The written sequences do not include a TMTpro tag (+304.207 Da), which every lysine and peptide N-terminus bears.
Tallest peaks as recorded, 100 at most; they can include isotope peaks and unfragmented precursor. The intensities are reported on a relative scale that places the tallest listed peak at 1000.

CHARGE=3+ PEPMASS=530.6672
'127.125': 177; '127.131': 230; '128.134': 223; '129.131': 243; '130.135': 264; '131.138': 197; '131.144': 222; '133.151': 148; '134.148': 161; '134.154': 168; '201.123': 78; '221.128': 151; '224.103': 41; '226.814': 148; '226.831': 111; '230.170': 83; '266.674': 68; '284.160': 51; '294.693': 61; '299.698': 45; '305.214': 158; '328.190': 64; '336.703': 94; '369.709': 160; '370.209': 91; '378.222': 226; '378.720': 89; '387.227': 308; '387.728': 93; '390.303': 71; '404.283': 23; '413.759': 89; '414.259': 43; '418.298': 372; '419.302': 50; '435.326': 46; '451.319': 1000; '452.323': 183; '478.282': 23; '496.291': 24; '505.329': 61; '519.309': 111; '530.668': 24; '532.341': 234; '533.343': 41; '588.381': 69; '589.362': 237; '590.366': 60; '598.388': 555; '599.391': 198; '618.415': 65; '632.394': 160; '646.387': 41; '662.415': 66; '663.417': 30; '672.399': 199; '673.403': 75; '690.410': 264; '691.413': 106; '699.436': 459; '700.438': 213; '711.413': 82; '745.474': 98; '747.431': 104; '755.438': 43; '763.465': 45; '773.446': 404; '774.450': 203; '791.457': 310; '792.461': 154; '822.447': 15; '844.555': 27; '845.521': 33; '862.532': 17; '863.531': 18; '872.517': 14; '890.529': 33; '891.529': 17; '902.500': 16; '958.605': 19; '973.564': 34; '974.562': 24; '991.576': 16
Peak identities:
  451.319 y1
  588.381 y2
  294.693 y2++
  845.521 y5
  958.605 y6
  404.283 b1
  519.309 b2
  632.394 b3
  745.474 b4
  844.555 b5
  672.399 y3-NH3
  336.703 y3-NH3++
  530.668 p+++
  305.214 tag ion
  127.125 tag reporter
  127.131 tag reporter
  128.134 tag reporter
  129.131 tag reporter
  130.135 tag reporter
  131.138 tag reporter
  131.144 tag reporter
  133.151 tag reporter
  134.148 tag reporter
  134.154 tag reporter
  452.323 y1 iso1
  673.403 y3-NH3 iso1
Best hit: VDLIVGTHK
Estimated confidence: 75%
Could also be: VDIIVGTHK (confidence 25%)
Probably mixed in: INGTTVTFK, 3+, precursor 530.32. Ions: b2 532.341, b3 589.362, y2 598.388, b4 690.410, y3 699.436, b5 791.457, b6 890.529, b7 991.576

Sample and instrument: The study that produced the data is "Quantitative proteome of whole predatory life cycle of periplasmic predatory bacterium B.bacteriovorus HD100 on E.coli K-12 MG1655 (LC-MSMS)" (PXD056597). The sample was obtained from Bdellovibrio bacteriovorus HD100. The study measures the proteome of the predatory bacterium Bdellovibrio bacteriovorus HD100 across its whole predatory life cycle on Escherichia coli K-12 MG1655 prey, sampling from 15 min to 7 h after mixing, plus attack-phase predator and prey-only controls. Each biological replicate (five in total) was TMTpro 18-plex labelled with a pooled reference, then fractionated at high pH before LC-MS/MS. Cell pellets boiled in SDS/DTT, SP3 cleanup, trypsin digestion, TMTpro 18-plex labelling with pooled reference, high-pH reversed-phase prefractionation into 9 pools, nano-LC C18 DDA on Orbitrap with HCD. The protease here was trypsin. MS/MS acquired on Orbitrap Fusion Lumos.